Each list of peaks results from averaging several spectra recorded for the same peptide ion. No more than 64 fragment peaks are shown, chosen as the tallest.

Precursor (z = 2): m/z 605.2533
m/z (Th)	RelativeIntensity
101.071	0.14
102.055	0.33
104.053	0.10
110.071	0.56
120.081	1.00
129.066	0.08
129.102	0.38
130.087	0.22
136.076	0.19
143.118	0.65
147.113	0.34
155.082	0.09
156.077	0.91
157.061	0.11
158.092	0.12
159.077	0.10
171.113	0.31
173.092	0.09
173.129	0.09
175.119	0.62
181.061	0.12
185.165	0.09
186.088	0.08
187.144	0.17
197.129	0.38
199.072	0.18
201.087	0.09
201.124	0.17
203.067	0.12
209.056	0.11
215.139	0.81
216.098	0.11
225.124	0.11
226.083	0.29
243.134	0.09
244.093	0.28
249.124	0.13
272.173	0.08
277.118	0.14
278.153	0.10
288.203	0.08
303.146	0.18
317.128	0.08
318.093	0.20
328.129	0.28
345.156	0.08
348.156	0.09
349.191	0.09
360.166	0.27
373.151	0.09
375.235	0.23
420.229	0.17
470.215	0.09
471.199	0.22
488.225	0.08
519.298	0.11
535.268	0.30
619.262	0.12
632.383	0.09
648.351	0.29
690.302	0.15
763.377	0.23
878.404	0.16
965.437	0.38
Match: ENFEAMQGFH, 99%
Mods: none
Taxon: Escherichia coli
Residues the ladder does not order: E1-N2, F3-E4
Peak labels: 101.071 [immonium Q] | 102.055 [a1] | 104.053 [immonium M] | 110.071 [immonium H] | 120.081 [immonium F] | 156.077 [y1] | 216.098 [a2] | 226.083 [b2-H2O] | 244.093 [b2] | 303.146 [y2] | 317.128 [int(MQG)] | 348.156 [int(FEA)] | 360.166 [y3] | 373.151 [b3-H2O] | 470.215 [y4-H2O] | 471.199 [y4-NH3] | 488.225 [y4] | 619.262 [y5] | 690.302 [y6]

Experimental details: Sample organism: Escherichia coli. Precursors were fragmented using HCD.